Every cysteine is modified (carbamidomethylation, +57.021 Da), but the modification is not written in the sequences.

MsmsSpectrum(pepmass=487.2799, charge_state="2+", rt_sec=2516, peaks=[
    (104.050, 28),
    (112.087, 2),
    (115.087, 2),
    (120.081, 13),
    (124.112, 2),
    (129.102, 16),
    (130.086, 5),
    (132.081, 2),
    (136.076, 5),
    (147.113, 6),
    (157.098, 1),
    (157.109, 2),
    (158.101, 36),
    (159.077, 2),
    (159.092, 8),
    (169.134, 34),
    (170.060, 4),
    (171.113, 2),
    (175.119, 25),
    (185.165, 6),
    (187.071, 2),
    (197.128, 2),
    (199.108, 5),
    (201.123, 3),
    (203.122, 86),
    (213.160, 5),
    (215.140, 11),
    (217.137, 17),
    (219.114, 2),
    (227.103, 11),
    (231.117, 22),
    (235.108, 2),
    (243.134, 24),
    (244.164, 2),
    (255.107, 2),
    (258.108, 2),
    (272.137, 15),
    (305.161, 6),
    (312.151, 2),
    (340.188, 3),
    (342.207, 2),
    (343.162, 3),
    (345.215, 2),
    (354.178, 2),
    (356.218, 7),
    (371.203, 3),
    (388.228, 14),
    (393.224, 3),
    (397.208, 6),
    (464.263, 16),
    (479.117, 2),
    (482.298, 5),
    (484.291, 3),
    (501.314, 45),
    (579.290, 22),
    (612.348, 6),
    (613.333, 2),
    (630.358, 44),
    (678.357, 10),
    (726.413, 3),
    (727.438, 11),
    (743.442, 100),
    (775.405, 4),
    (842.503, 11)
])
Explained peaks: 175.119 -> y1 +R, 388.228 -> y3 +VN, 501.314 -> y4 +I, 630.358 -> y5 +E, 743.442 -> y6 +L, 842.503 -> y7 +V, 231.117 -> b2 +MV, 157.109 -> y1-H2O, 272.137 -> y2-NH3, 371.203 -> y3-NH3, 484.291 -> y4-NH3, 612.348 -> y5-H2O, 613.333 -> y5-NH3, 726.413 -> y6-NH3, 203.122 -> a2, 185.165 -> internal-VL-CO, 213.160 -> internal-VL, 215.140 -> internal-LE-CO, 243.134 -> internal-LE, 356.218 -> internal-LEI, 112.087 -> immonium R-NH3
Suggested sequence: MVLEIVNR
Probability: 99%
Formula: C42H76N12O12S | Error: +2.7 ppm | Bond coverage: 6 of 7 | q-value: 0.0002 | Observed mass: 972.545 Da | Order not shown by the fragments: V6-N7

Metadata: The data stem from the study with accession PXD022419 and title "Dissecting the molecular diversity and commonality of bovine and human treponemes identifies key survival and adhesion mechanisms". The sample: organism: Treponema pedis; material: cell pellet. Peptides were generated by digestion with trypsin. Instrument of acquisition: Q Exactive.